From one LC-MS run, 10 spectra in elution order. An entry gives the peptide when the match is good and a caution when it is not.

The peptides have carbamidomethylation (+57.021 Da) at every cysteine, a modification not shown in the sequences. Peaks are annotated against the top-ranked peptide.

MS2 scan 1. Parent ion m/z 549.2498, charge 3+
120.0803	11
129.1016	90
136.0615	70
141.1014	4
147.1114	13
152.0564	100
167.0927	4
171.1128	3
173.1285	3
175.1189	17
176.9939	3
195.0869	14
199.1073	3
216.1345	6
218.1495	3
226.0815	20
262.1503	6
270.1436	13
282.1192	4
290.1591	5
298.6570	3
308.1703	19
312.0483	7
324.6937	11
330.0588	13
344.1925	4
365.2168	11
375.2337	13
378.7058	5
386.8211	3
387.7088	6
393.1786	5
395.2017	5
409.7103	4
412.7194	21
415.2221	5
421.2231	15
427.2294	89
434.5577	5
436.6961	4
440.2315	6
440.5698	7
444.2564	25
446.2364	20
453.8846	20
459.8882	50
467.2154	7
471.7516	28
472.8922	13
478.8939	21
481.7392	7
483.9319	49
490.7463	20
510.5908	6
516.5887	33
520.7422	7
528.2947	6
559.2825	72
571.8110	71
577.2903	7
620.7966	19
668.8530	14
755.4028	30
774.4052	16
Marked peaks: {"y1 +R": 175.12, "y2 +S": 262.15, "y3 +I": 375.23, "y6++ +KDS(ph)": 393.18, "y7++ +S": 436.70, "b2 +LG": 171.11, "b3 +H": 308.17, "b4 +S": 395.20, "y4-H3PO4": 444.26, "y5-H3PO4": 559.28, "y6-H3PO4++": 344.19, "y7-H3PO4": 774.41, "y7-H3PO4++": 387.71, "y9-H3PO4++": 520.74, "y11-H3PO4++": 620.80, "b3-H2O": 290.16, "parent-H3PO4+++": 516.59, "internal GHS": 282.12}
Top hit: LGHSLS(ph)VSKDS(ph)ISR
Conf.: 99%
Not ruled out: none

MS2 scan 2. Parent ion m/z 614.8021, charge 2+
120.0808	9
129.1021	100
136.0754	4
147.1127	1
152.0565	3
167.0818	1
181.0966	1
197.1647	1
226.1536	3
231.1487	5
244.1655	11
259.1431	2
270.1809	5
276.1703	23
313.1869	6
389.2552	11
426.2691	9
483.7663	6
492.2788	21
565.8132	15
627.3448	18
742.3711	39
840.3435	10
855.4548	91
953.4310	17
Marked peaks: {"y1 +K": 147.11, "y2 +P": 244.17, "y7": 840.34, "y8 +I": 953.43, "b2 +FK": 276.17, "b3 +I": 389.26, "y1-H2O": 129.10, "y2-H2O": 226.15, "y3-H3PO4": 313.19, "y4-H3PO4": 426.27, "y6-H3PO4": 627.34, "y7-H3PO4": 742.37, "y8-H3PO4": 855.45, "y9-H3PO4++": 492.28, "b2-NH3": 259.14, "parent-H3PO4++": 565.81, "F immonium": 120.08}
Top hit: FKIDSNIS(ph)PK
Conf.: 98%
Not ruled out: none

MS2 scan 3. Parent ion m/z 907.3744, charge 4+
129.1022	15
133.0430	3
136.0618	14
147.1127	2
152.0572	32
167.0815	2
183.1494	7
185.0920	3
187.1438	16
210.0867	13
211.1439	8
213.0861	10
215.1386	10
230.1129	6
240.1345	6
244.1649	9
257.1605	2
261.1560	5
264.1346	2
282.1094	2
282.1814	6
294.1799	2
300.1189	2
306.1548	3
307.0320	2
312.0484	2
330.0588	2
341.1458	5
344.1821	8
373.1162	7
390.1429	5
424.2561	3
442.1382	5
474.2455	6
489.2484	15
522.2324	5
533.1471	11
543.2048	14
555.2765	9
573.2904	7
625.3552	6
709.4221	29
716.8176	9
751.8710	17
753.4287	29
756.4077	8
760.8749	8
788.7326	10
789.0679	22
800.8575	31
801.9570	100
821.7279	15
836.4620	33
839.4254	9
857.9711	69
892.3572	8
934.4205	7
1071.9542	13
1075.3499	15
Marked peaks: {"y1 +K": 147.11, "y2 +N": 261.16, "y4 +PM": 489.25, "b2 +TL": 215.14, "b3 +E": 344.18, "b5 +TQ": 573.29, "y1-H2O": 129.10, "y13-H3PO4++": 716.82, "y15-H3PO4++": 800.86, "y20-H3PO4++": 1071.95, "b5-H2O": 555.28, "a2": 187.14, "internal APA": 240.13, "internal PSD-H2O": 282.11, "internal PLA": 282.18, "internal PSD": 300.12, "internal PAH": 306.15, "internal QDP": 341.15, "internal PDC": 373.12, "internal PAPAH": 474.25, "internal PDCC": 533.15, "internal PSDQD": 543.20, "C(cam) immonium": 133.04}
Top hit: TLETQPLAPDCCPSDQDPAPAHPS(ph)PHAS(ph)PMNK
Conf.: 85%
Not ruled out: none

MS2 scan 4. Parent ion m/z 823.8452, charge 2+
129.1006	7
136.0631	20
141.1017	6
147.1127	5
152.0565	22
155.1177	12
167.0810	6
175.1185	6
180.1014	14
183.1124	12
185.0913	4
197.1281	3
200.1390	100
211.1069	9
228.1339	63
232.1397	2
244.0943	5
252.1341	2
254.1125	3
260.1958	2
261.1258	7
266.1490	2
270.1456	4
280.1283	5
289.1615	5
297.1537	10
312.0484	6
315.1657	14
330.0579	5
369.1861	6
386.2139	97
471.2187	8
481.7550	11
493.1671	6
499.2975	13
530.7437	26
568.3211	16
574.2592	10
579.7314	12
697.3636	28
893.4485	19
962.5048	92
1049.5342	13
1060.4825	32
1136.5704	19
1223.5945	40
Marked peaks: {"y1 +R": 175.12, "y2 +G": 232.14, "y3 +G": 289.16, "y4 +P": 386.21, "y5 +L": 499.30, "y10++": 579.73, "b2 +NI": 228.13, "b3 +S": 315.17, "y4-NH3": 369.19, "y6-H3PO4": 568.32, "y7-H3PO4": 697.36, "y10-H3PO4": 1060.48, "y10-H3PO4++": 530.74, "y11-H3PO4++": 574.26, "b2-NH3": 211.11, "b3-H2O": 297.15, "b5-H2O": 471.22, "a2": 200.14, "internal SP-H2O": 167.08, "internal SP": 185.09, "internal PS(ph)VE": 493.17}
Top hit: NISSSPS(ph)VES(ph)LPGGR
Conf.: 98%
Not ruled out: none

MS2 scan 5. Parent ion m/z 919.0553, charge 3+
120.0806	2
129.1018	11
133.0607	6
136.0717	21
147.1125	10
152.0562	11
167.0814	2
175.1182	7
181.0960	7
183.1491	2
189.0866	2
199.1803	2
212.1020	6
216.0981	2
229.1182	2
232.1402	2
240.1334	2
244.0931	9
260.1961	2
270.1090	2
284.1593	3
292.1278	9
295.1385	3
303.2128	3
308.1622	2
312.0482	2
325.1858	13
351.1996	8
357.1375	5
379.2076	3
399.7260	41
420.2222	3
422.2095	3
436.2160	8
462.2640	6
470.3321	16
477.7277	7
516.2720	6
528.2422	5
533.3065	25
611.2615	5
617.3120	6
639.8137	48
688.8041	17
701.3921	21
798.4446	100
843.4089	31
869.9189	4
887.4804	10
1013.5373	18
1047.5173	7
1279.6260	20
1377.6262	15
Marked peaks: {"y1 +R": 175.12, "y4 +SSL": 462.26, "y5 +A": 533.31, "y7 +PA": 701.39, "y7++": 351.20, "y8 +P": 798.44, "y8++": 399.73, "y10 +SQ": 1013.54, "b2 +DQ": 244.09, "y5-NH3": 516.27, "a2": 216.10, "internal PAA": 240.13, "internal PDG": 270.11, "internal PDGS": 357.14, "internal PSQSQ": 528.24}
Top hit: DQPDGSSLS(ph)PAQS(ph)PSQSQPPAASSLR
Conf.: 35%
Not ruled out: DQPDGSS(ph)LSPAQS(ph)PSQSQPPAASSLR 10%; DQPDGSSLS(ph)PAQSPS(ph)QSQPPAASSLR 10%; DQPDGS(ph)SLSPAQS(ph)PSQSQPPAASSLR 10%
The site of the modification is ambiguous.

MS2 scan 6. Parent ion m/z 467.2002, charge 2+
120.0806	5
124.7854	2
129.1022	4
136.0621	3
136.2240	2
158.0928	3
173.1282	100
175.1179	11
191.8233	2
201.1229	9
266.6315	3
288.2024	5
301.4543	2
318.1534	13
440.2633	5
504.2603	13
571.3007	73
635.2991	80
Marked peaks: {"y1 +R": 175.12, "y2 +I": 288.20, "b2 +SL": 201.12, "y1-NH3": 158.09, "y4-H3PO4": 504.26, "y5-H3PO4": 635.30, "y5-H3PO4++": 318.15, "a2": 173.13}
Top hit: SLMS(ph)M(ox)IR
Conf.: 95%
Not ruled out: none

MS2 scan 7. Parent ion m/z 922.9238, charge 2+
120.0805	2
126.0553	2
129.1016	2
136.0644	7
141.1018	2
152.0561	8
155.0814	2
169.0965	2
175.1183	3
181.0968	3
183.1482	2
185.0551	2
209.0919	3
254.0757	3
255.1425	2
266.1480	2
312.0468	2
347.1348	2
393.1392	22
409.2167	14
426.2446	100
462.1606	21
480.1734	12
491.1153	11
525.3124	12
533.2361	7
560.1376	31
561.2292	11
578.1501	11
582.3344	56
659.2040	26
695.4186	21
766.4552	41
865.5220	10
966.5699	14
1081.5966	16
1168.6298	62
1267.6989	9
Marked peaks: {"y1 +R": 175.12, "y4 +PGP": 426.24, "y5 +V": 525.31, "y6 +G": 582.33, "y7 +L": 695.42, "y8 +A": 766.46, "y9 +V": 865.52, "y10 +T": 966.57, "y11 +D": 1081.60, "y12 +S": 1168.63, "y13 +V": 1267.70, "b2 +(pyro)-QP": 209.09, "b4 +S(ph)D": 491.12, "b5 +S": 578.15, "y2-NH3": 255.14, "y4-NH3": 409.22, "b4-H3PO4": 393.14, "b5-H3PO4": 480.17, "b5-H2O": 560.14, "b6-H2O": 659.20, "a2": 181.10, "internal PG": 155.08}
Top hit: (pyro)-QPS(ph)DSVSDTVALGVPGPR
Conf.: 99%
Not ruled out: none

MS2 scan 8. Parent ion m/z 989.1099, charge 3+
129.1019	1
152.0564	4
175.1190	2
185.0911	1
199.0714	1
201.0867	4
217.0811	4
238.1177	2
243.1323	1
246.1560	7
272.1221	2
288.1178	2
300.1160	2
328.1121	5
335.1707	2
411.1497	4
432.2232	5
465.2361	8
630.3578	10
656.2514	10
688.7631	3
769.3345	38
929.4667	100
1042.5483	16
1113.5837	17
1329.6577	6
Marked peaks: {"y1 +R": 175.12, "y2 +A": 246.16, "y6": 630.36, "y9 +PSD": 929.47, "y9++": 465.24, "y10 +L": 1042.55, "y11 +A": 1113.58, "y13 +SE": 1329.66, "b2 +AE": 201.09, "b3 +A": 272.12, "b7-H3PO4": 656.25, "b8-H3PO4": 769.33, "internal PS": 185.09, "internal DT-H2O": 199.07, "internal DT": 217.08, "internal IE": 243.13, "internal SEA": 288.12, "internal PSD": 300.12, "internal PDD": 328.11}
Top hit: AEAES(ph)DALPDDTVIESEALPSDIAAEAR
Conf.: 85%
Not ruled out: none

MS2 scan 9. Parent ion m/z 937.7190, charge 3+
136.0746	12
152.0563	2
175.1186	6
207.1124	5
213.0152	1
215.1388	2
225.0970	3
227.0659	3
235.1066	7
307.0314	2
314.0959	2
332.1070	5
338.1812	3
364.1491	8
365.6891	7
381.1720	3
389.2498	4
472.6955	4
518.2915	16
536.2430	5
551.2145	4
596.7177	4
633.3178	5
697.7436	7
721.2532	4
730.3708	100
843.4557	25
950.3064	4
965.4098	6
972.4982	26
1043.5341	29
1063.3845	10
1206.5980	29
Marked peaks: {"y1 +R": 175.12, "y3 +TL": 389.25, "y4 +E": 518.29, "y5 +D": 633.32, "y6 +P": 730.37, "y6++": 365.69, "y7 +I": 843.46, "y8 +E": 972.50, "y9 +A": 1043.53, "y10 +Y": 1206.60, "b2 +SH": 225.10, "b3 +L": 338.18, "b6 +S(ph)ES": 721.25, "b5-H3PO4": 536.24, "b8-H3PO4": 950.31, "b9-H3PO4": 1063.38, "b10-H3PO4++": 596.72, "b12-H3PO4++": 697.74, "internal YA-CO": 207.11, "internal TL": 215.14, "internal YA": 235.11, "internal ESD-H2O": 314.10, "internal ESD": 332.11, "internal YAE": 364.15, "Y immonium": 136.07}
Top hit: SHLS(ph)ESCS(ph)IESDIYAEIPDETLR
Conf.: 65%
Not ruled out: SHLSES(ph)CS(ph)IESDIYAEIPDETLR 25%; SHLS(ph)ES(ph)CSIESDIYAEIPDETLR 10%
The site of the modification is ambiguous.

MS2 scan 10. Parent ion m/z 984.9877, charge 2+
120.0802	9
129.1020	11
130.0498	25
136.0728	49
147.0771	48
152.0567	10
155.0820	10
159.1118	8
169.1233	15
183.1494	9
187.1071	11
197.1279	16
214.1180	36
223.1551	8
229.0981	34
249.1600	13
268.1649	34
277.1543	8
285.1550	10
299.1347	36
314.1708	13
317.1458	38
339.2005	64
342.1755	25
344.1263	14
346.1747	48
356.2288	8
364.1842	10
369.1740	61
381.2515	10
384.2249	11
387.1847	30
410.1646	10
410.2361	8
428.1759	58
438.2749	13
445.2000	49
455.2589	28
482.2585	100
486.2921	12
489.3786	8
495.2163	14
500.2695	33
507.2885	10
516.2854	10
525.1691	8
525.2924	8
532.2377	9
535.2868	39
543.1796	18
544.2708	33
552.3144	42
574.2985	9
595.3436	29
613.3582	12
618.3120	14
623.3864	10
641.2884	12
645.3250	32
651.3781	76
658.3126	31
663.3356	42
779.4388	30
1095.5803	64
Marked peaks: {"y1 +Q": 147.08, "y4 +QS(ph)T": 543.18, "b2 +IY": 277.15, "b3 +S": 364.18, "b6 +VEA": 663.34, "y1-NH3": 130.05, "y3-H3PO4": 317.15, "y4-H3PO4": 445.20, "y4-H2O": 525.17, "y5-H3PO4": 544.27, "y6-H3PO4": 658.31, "y11-H3PO4": 1095.58, "b3-H2O": 346.17, "b6-H2O": 645.33, "a2": 249.16, "internal PVA": 268.16, "internal AVN": 285.16, "internal EAL": 314.17, "internal PVAA": 339.20, "internal NVQ": 342.18, "internal ALPV": 381.25, "internal AVNV": 384.22, "internal SVEA": 387.18, "internal PVAAVN": 552.31, "Y immonium": 136.07}
Top hit: IYSVEALPVAAVNVQS(ph)TQ
Conf.: 75%
Not ruled out: IYSVEALPVAAVNVQST(ph)Q 25%
The site of the modification is ambiguous.

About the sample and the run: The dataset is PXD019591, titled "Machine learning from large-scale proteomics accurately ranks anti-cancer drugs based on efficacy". The analysed material came from Homo sapiens. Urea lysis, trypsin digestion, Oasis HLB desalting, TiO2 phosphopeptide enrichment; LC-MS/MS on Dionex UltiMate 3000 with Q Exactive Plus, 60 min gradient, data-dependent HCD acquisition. Experimental condition: material: cancer cell line. Digestion was done with trypsin. For these measurements the instrument was Q Exactive Plus.